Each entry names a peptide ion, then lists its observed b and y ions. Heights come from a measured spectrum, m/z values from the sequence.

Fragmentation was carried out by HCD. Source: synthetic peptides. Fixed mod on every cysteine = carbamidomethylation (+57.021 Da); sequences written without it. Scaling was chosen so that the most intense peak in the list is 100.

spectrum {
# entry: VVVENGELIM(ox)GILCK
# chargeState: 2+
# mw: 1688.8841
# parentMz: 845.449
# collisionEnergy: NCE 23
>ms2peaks
'746.381' '100' = y(13)^2
'420.228' '98' = y(3)
'737.368' '87' = y(6)
'199.144' '68' = b(2)
'307.143' '52' = y(2)
'1263.644' '50' = y(11)
'1149.601' '49' = y(10)
'850.453' '46' = y(7)
'590.333' '45' = y(5)
'298.213' '39' = b(3)
'963.537' '38' = y(8)
'1270.671' '33' = b(12)
'1392.686' '33' = y(12)
'427.255' '27' = b(4)
'696.847' '26' = y(12)^2
'953.530' '25' = b(9)
'147.113' '24' = y(1)
'541.298' '22' = b(5)
'840.446' '22' = b(8)
'1100.566' '17' = b(10)
'1491.755' '11' = y(13)
'1092.579' '10' = y(9)
'1157.587' '8' = b(11)
'727.362' '7' = b(7)
'1543.786' '6' = b(14)
}

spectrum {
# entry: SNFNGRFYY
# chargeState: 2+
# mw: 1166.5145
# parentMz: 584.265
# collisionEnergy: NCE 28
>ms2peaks
'966.447' '100' = y(7)
'819.378' '88' = y(6)
'202.082' '77' = b(2)
'182.081' '58' = y(1)
'705.336' '52' = y(5)
'345.145' '28' = y(2)
'986.448' '28' = b(8)
'823.385' '19' = b(7)
'676.316' '11' = b(6)
'349.151' '9' = b(3)
'483.727' '6' = y(7)^2
'648.314' '3' = y(4)
}

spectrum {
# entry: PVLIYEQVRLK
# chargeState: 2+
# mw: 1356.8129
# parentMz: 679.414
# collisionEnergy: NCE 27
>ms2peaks
'935.531' '100' = y(7)
'310.213' '80' = b(3)
'197.128' '58' = b(2)
'1161.699' '57' = y(9)
'581.353' '54' = y(9)^2
'1048.615' '50' = y(8)
'147.113' '41' = y(1)
'772.468' '29' = y(6)
'423.297' '17' = b(4)
'416.298' '16' = y(3)
'468.269' '12' = y(7)^2
'630.887' '11' = y(10)^2
'643.425' '11' = y(5)
'260.197' '8' = y(2)
'549.819' '8' = b(9)^2
'586.360' '8' = b(5)
}

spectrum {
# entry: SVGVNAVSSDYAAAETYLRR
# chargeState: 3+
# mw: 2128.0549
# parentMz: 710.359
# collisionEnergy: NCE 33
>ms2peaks
'893.940' '100' = y(16)^2
'751.865' '73' = y(13)^2
'971.984' '68' = y(18)^2
'801.410' '61' = b(9)
'607.320' '55' = y(10)^2
'836.918' '45' = y(15)^2
'244.129' '39' = b(3)
'187.108' '28' = b(2)
'175.119' '15' = y(1)
'943.474' '7' = y(17)^2
'664.833' '5' = y(11)^2
'979.532' '4' = y(8)
'343.198' '3' = b(4)
'525.788' '2' = y(9)^2
'528.278' '2' = b(6)
'908.495' '2' = y(7)
'1213.632' '2' = y(10)
'1502.723' '2' = y(13)
}

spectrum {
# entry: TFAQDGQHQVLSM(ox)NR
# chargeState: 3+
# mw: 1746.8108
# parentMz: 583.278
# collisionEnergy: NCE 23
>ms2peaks
'750.355' '100' = y(13)^2
'249.123' '22' = b(2)
'714.836' '14' = y(12)^2
'650.807' '13' = y(11)^2
'593.293' '8' = y(10)^2
'320.160' '5' = b(3)
'523.229' '4' = y(4)
'636.313' '4' = y(5)
'823.889' '4' = y(14)^2
'500.753' '2' = y(8)^2
'507.225' '2' = b(9)^2
'556.760' '2' = b(10)^2
'735.382' '2' = y(6)
'448.219' '1' = b(4)
'563.246' '1' = b(5)
}

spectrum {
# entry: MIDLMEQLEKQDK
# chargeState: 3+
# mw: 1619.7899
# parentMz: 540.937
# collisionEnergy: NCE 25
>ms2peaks
'688.840' '100' = y(11)^2
'745.382' '30' = y(12)^2
'245.132' '10' = b(2)
'631.326' '9' = y(10)^2
'574.784' '8' = y(9)^2
'360.159' '4' = b(3)
'509.264' '2' = y(8)^2
'680.336' '2' = b(11)^2
'518.293' '1' = y(4)
'647.336' '1' = y(5)
'760.420' '1' = y(6)
'1017.521' '1' = y(8)
}

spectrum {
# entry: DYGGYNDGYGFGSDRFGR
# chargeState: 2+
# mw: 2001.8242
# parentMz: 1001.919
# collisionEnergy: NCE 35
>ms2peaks
'609.786' '100' = y(11)^2
'944.406' '37' = y(17)^2
'535.310' '13' = y(4)
'175.119' '12' = y(1)
'379.209' '10' = y(3)
'393.140' '8' = b(4)
'862.874' '6' = y(16)^2
'336.119' '5' = b(3)
'279.098' '4' = b(2)
'232.140' '3' = y(2)
'667.300' '3' = y(12)^2
'724.321' '3' = y(13)^2
'834.363' '3' = y(15)^2
'499.744' '2' = y(9)^2
'556.204' '2' = b(5)
'581.275' '2' = y(10)^2
'670.247' '2' = b(6)
'805.853' '2' = y(14)^2
'1218.565' '2' = y(11)
'785.274' '1' = b(7)
}

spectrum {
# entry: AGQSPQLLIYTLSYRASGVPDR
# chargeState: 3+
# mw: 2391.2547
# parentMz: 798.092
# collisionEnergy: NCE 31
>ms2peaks
'1025.060' '100' = y(18)^2
'855.962' '40' = y(15)^2
'1068.576' '36' = y(19)^2
'799.420' '34' = y(14)^2
'742.878' '27' = y(13)^2
'912.504' '27' = y(16)^2
'175.119' '15' = y(1)
'257.124' '15' = b(3)
'344.156' '14' = b(4)
'976.534' '14' = y(17)^2
'129.066' '7' = b(2)
'661.347' '7' = y(12)^2
'387.199' '3' = y(3)
'554.281' '3' = y(10)^2
'701.358' '3' = y(7)
'682.352' '2' = b(7)
'610.823' '1' = y(11)^2
'1003.539' '1' = b(19)^2
}